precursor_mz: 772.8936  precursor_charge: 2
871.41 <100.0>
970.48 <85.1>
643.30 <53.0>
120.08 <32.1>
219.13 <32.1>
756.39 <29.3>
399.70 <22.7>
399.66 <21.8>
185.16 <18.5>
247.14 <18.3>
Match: VFMQHIDVLENSL, 99%
Theoretical neutral mass: 1543.7705 Da; Error: +1.4 ppm; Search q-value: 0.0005; Precursor neutral mass: 1543.773 Da; Termini: one end was not made by the enzyme; Order not fixed by the main ion series: V1-F2, M3-H5, L9-N11, S12-L13
Fragment annotation: imm(F) at 120.08, y(2)+ at 219.13, b(2)+ at 247.14, b(5)+ at 643.30, b(6)+ at 756.39, b(7)+ at 871.41, b(8)+ at 970.48

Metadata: Derived from Rattus norvegicus. Conditions of this sample: method: nanoLC-MS/MS, data-dependent acquisition, label-free. enzyme=trypsin.